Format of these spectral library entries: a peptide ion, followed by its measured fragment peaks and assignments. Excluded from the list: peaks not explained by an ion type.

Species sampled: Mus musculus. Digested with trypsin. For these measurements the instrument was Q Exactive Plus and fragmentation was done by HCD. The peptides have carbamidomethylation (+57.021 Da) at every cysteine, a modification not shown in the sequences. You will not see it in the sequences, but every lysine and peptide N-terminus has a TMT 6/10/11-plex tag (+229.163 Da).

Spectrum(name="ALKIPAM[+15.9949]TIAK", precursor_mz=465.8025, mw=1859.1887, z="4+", ms2={141.101: (2.4, "internal-PA-CO"), 169.096: (4.0, "internal-PA"), 230.169: (26.9, "cleaved tag"), 301.205: (4.1, "b1"), 316.131: (3.5, "internal-PAM[+15.9949]"), 376.274: (24.4, "y1"), 386.276: (49.7, "b3++"), 442.818: (90.3, "b4++"), 447.311: (100.0, "y2"), 491.345: (3.8, "b5++"), 526.863: (71.7, "b6++"), 560.394: (8.9, "y3"), 600.380: (11.0, "b7++"), 641.899: (3.7, "b8-H2O++"), 650.903: (4.4, "b8++"), 661.441: (5.9, "y4"), 771.544: (2.1, "b3")})
Match probability: 0.99

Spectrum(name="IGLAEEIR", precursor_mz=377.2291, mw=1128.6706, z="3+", ms2={102.055: (14.4, "imm. E"), 112.087: (1.8, "imm. R-NH3"), 158.092: (11.7, "y1-NH3"), 173.092: (9.6, "internal-AE-CO"), 175.118: (42.9, "y1"), 200.120: (1.7, "y3-H2O++"), 201.086: (8.5, "internal-AE"), 230.169: (31.1, "cleaved tag"), 231.097: (1.9, "internal-EE-CO"), 241.081: (3.4, "internal-EE-H2O"), 259.092: (5.7, "internal-EE"), 271.176: (8.8, "y2-NH3"), 288.202: (49.0, "y2"), 315.258: (14.6, "a1"), 330.128: (3.0, "internal-AEE"), 343.253: (19.2, "b1"), 372.280: (4.2, "a2"), 399.234: (6.5, "y3-H2O"), 400.219: (2.7, "y3-NH3"), 400.275: (100.0, "b2"), 417.244: (23.7, "y3"), 485.364: (29.1, "a3"), 513.358: (52.4, "b3"), 528.276: (12.5, "y4-H2O"), 546.287: (26.7, "y4"), 556.402: (3.9, "a4"), 584.395: (10.3, "b4"), 599.313: (2.0, "y5-H2O"), 617.324: (12.8, "y5")})
Match probability: 0.99

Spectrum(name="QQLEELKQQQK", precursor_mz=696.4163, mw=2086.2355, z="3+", ms2={230.169: (100.0, "cleaved tag"), 330.233: (14.5, "a1"), 358.228: (24.1, "b1"), 376.274: (23.9, "y1"), 486.286: (14.5, "b2"), 504.333: (9.7, "y2"), 559.358: (4.0, "y5++"), 599.369: (5.5, "b3"), 615.365: (4.2, "y3-NH3"), 615.897: (7.2, "y6++"), 632.389: (9.6, "y3"), 664.403: (7.2, "b7++"), 680.421: (6.7, "y7++"), 690.413: (4.1, "prec-H2O+++"), 690.741: (14.6, "prec-NH3+++"), 728.412: (12.8, "b4"), 744.941: (4.1, "y8++"), 760.450: (7.9, "y4"), 792.461: (4.4, "b9++"), 801.480: (8.4, "y9++"), 856.489: (5.5, "b10++"), 857.446: (10.2, "b5"), 865.510: (7.9, "y10++"), 970.538: (6.1, "b6")})
Match probability: 0.99

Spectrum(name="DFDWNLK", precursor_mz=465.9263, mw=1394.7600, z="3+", ms2={120.081: (24.1, "imm. F"), 159.091: (100.0, "imm. W"), 230.169: (58.5, "cleaved tag"), 345.196: (31.7, "b1"), 376.275: (90.0, "y1"), 464.270: (10.8, "a2"), 489.359: (28.8, "y2"), 492.264: (19.0, "b2"), 586.375: (27.1, "y3-NH3"), 603.401: (9.8, "y3"), 607.291: (93.5, "b3"), 765.374: (3.7, "a4"), 793.370: (5.7, "b4"), 879.414: (2.6, "a5"), 907.410: (5.8, "b5")})
Match probability: 0.99

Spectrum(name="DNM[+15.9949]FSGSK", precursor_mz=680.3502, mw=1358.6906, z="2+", ms2={230.169: (24.2, "cleaved tag"), 317.202: (1.6, "a1"), 345.196: (11.5, "b1"), 376.274: (5.5, "y1"), 431.244: (7.4, "a2"), 459.238: (6.6, "b2"), 463.306: (2.3, "y2"), 520.328: (6.3, "y3"), 542.276: (3.7, "b3-CH4SO"), 607.359: (7.0, "y4"), 648.351: (100.0, "prec-CH4SO++"), 671.343: (2.7, "prec-H2O++"), 689.343: (2.9, "b4-CH4SO"), 754.427: (4.5, "y5"), 776.375: (2.3, "b5-CH4SO"), 833.394: (1.4, "b6-CH4SO"), 837.464: (2.3, "y6-CH4SO"), 920.424: (1.2, "b7-CH4SO"), 951.506: (3.9, "y7-CH4SO")})
Match probability: 0.99